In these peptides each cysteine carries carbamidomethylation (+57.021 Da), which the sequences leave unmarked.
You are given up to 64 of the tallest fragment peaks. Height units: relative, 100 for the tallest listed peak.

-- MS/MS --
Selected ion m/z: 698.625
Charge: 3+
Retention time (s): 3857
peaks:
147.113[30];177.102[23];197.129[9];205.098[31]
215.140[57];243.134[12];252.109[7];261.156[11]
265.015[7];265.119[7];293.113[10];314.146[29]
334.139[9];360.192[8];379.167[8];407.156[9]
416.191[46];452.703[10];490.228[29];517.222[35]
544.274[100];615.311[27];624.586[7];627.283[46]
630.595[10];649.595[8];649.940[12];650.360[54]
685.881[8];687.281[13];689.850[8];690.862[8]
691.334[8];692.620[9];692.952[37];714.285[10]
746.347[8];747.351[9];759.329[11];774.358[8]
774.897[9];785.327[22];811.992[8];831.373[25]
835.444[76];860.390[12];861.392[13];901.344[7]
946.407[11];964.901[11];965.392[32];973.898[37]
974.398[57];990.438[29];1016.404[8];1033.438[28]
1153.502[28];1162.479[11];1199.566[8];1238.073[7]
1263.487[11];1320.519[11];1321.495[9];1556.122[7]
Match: FGEENHAFESDGFHNNDK, secure
Mods: none | Molecular formula: C90H120N26O33 | Calculated monoisotopic mass: 2092.8511 Da | Bonds covered: 14 of 17 | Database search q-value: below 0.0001 | Protein match: Bile salt export pump (Abcb11, Q9QY30) | Protein positions: 13-30 | Precursor neutral mass: 2092.853 Da
Fragment ions: 147.113 y1; 177.102 a2; 205.098 b2; 252.109 internal NH; 314.146 y5++; 334.139 b3; 379.167 y6-NH3++; 407.156 internal SDGF; 416.191 y7++; 490.228 y4; 517.222 y9++; 627.283 y5; 630.595 y16+++; 692.620 p-H2O+++; 692.952 p-NH3+++; 714.285 b6; 759.329 y13++; 774.358 y6; 785.327 b7; 831.373 y7; 946.407 y8; 964.901 y17-H2O++; 965.392 b17-H2O++; 973.898 y17++; 974.398 b17++; 1016.404 y9-NH3; 1033.438 y9; 1162.479 y10; 1263.487 b11; 1320.519 b12
Further peaks fit a co-eluting peptide: EIYENMAPGENK, charge 2, m/z 697.82; its peaks: 243.134 b2; 261.156 y2; 544.274 y5; 615.311 y6; 746.347 y7; 860.390 y8

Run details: The sample was taken from Mus musculus. Sample details: material: primary hepatocytes; genotype: liver-specific Cluh knockout. The digesting enzyme was trypsin. MS2 spectra: HCD, acquired on Q Exactive.